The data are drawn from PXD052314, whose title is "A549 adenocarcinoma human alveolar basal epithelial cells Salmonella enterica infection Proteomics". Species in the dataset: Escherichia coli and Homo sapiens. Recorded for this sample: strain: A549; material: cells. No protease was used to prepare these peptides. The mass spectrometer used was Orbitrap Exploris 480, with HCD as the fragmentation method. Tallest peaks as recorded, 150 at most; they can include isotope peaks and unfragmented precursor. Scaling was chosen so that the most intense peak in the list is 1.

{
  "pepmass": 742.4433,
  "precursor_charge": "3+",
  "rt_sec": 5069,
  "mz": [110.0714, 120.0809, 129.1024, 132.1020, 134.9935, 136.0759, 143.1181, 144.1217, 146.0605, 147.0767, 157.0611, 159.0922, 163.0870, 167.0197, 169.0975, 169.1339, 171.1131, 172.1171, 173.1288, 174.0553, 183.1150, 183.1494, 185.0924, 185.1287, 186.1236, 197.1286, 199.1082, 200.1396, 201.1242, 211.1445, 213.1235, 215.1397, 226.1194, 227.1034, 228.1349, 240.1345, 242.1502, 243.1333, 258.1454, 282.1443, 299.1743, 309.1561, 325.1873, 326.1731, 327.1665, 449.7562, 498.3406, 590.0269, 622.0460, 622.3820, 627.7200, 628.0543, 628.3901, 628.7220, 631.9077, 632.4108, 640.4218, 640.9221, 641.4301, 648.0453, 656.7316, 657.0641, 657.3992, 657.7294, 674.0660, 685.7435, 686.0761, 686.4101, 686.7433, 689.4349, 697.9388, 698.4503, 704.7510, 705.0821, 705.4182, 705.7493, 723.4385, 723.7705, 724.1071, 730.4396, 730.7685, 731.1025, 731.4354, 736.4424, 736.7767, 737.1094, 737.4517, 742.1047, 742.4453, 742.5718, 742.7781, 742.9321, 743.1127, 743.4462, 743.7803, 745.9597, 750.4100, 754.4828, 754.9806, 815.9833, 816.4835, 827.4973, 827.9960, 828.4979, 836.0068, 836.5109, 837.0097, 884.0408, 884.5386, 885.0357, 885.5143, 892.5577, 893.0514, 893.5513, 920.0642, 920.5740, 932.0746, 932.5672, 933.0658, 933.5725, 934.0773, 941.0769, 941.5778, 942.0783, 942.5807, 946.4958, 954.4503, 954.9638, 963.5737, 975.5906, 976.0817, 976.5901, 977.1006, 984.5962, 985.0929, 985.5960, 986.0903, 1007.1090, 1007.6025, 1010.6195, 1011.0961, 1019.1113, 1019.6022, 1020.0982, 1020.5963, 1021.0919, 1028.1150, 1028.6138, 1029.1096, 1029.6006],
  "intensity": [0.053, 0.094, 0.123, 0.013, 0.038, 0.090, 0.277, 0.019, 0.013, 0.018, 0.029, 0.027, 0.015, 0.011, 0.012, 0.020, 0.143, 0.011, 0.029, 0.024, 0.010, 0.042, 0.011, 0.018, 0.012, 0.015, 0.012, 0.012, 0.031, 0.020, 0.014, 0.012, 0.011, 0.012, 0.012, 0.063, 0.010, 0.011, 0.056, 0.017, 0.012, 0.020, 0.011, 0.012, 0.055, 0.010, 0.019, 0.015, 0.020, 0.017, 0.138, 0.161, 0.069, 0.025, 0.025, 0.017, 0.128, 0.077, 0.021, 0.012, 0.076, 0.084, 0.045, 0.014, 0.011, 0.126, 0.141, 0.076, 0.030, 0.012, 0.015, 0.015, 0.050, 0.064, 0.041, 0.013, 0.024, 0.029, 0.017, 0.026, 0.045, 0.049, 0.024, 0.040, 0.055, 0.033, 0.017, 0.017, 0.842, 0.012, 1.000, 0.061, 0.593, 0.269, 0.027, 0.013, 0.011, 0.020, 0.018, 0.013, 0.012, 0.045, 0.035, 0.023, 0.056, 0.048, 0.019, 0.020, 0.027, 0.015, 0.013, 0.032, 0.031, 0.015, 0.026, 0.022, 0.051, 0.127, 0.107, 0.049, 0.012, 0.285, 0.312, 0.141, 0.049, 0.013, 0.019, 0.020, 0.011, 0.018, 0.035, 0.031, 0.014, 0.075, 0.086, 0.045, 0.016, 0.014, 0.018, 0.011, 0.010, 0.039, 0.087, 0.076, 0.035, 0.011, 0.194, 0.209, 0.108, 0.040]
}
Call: GLSSPIYIDLRGIVSRPRLL
How sure: 99%
Mods: none; Molecular formula: C101H173N29O27; Theoretical neutral mass: 2224.3056 Da; Mass error: +1.1 ppm; Intensity explained: 79%; Bonds covered: 11 of 19; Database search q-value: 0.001; Source protein: Uridine 5'-monophosphate synthase (UMPS, P11172); Organism: Homo sapiens; Neutral mass: 2224.308 Da
Peak annotations: 132.1020 (y1 +L), 498.3406 (y4 +PRL), 640.4218 (y11 2+), 697.9388 (y12 2+ +D), 754.4828 (y13 2+ +I), 836.0068 (y14 2+ +Y), 892.5577 (y15 2+ +I), 941.0769 (y16 2+ +P), 984.5962 (y17 2+ +S), 656.7316 (y17 3+), 1028.1150 (y18 2+ +S), 685.7435 (y18 3+), 723.4385 (y19 3+ +L), 171.1131 (b2 +GL), 258.1454 (b3 +S), 946.4958 (b9), 631.9077 (y11-NH3 2+), 745.9597 (y13-NH3 2+), 827.4973 (y14-NH3 2+), 884.0408 (y15-NH3 2+), 932.0746 (y16-H2O 2+), 932.5672 (y16-NH3 2+), 975.5906 (y17-H2O 2+), 976.0817 (y17-NH3 2+), 1019.1113 (y18-H2O 2+), 1019.6022 (y18-NH3 2+), 240.1345 (b3-H2O), 327.1665 (b4-H2O), 143.1181 (a2), 736.4424 (parent-H2O 3+), 742.4453 (parent 3+), 173.1288 (int LS-CO), 183.1150 (int LS-H2O), 183.1494 (int PI-CO), 185.0924 (int SP), 201.1242 (int LS), 211.1445 (int PI), 136.0759 (Y immonium), 144.1217 (a2 isotope), 172.1171 (b2 isotope), 632.4108 (y11-NH3 2+ isotope), 640.9221 (y11 2+ isotope), 657.0641 (y17 3+ isotope), 657.3992 (y17 3+ 2nd isotope), 657.7294 (y17 3+ 3rd isotope), 686.0761 (y18 3+ isotope), 686.4101 (y18 3+ 2nd isotope), 686.7433 (y18 3+ 3rd isotope), 723.7705 (y19 3+ isotope), 724.1071 (y19 3+ 2nd isotope), 736.7767 (parent-H2O 3+ isotope), 737.1094 (parent-H2O 3+ 2nd isotope), 742.7781 (parent 3+ isotope), 743.1127 (parent 3+ 2nd isotope), 743.4462 (parent 3+ 3rd isotope), 754.9806 (y13 2+ isotope), 827.9960 (y14-NH3 2+ isotope), 828.4979 (y14-NH3 2+ 2nd isotope), 836.5109 (y14 2+ isotope), 837.0097 (y14 2+ 2nd isotope), 884.5386 (y15-NH3 2+ isotope), 885.0357 (y15-NH3 2+ 2nd isotope), 893.0514 (y15 2+ isotope), 893.5513 (y15 2+ 2nd isotope), 933.0658 (y16-NH3 2+ isotope), 933.5725 (y16-NH3 2+ 2nd isotope), 934.0773 (y16-NH3 2+ 3rd isotope), 941.5778 (y16 2+ isotope), 942.0783 (y16 2+ 2nd isotope), 942.5807 (y16 2+ 3rd isotope), 976.5901 (y17-NH3 2+ isotope), 977.1006 (y17-NH3 2+ 2nd isotope), 985.0929 (y17 2+ isotope), 985.5960 (y17 2+ 2nd isotope), 986.0903 (y17 2+ 3rd isotope), 1020.0982 (y18-NH3 2+ isotope), 1020.5963 (y18-NH3 2+ 2nd isotope), 1021.0919 (y18-NH3 2+ 3rd isotope), 1028.6138 (y18 2+ isotope), 1029.1096 (y18 2+ 2nd isotope)